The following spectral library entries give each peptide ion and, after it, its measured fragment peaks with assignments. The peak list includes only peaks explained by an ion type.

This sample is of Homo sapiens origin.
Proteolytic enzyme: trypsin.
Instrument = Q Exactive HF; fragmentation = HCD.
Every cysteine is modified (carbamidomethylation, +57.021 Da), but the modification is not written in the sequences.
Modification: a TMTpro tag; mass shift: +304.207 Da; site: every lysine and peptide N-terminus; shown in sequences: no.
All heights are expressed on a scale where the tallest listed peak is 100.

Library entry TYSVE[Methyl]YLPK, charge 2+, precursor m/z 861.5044
136.076 | 4 = imm Y
305.215 | 17 = whole tag
330.166 | 2 = int. SVE[Methyl]
378.269 | 3 = a1
406.263 | 17 = b1
451.320 | 21 = y1
493.230 | 1 = int. YSVE[Methyl]
541.331 | 3 = a2
548.373 | 100 = y2
551.316 | 2 = b2-H2O
569.327 | 8 = b2
628.363 | 2 = a3
638.348 | 4 = b3-H2O
656.359 | 20 = b3
661.461 | 13 = y3
727.430 | 6 = a4
737.418 | 6 = b4-H2O
755.427 | 22 = b4
824.521 | 7 = y4
852.502 | 1 = precursor-H2O++
870.490 | 2 = a5
898.486 | 36 = b5
967.581 | 6 = y5
1033.554 | 7 = a6
1061.550 | 34 = b6
1066.647 | 2 = y6
1146.636 | 3 = a7
1153.684 | 2 = y7
1174.633 | 20 = b7
1316.745 | 1 = y8
Posterior probability: 90%

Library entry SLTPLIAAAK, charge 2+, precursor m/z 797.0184
183.150 | 4 = int. PL-CO
211.144 | 8 = int. PL
305.214 | 26 = whole tag
312.192 | 3 = int. LTP
324.227 | 7 = int. PLI
364.252 | 5 = a1
392.246 | 45 = b1
395.266 | 6 = int. PLIA
425.276 | 3 = int. LTPL
451.320 | 55 = y1
466.304 | 5 = int. PLIAA
477.336 | 13 = a2
487.320 | 8 = b2-H2O
505.331 | 49 = b2
522.358 | 44 = y2
537.340 | 4 = int. PLIAAA
578.383 | 14 = a3
588.369 | 13 = b3-H2O
593.395 | 42 = y3
606.379 | 100 = b3
664.432 | 56 = y4
685.420 | 2 = b4-H2O
777.517 | 19 = y5
788.007 | 2 = precursor-H2O++
788.520 | 16 = a5
816.516 | 40 = b5
890.603 | 6 = y6
901.604 | 8 = a6
911.594 | 2 = b6-H2O
929.601 | 31 = b6
987.654 | 62 = y7
1000.639 | 25 = b7
1053.661 | 2 = b8-H2O
1071.672 | 15 = b8
1088.703 | 10 = y8
1142.714 | 10 = b9
1201.787 | 5 = y9
Posterior probability: 99%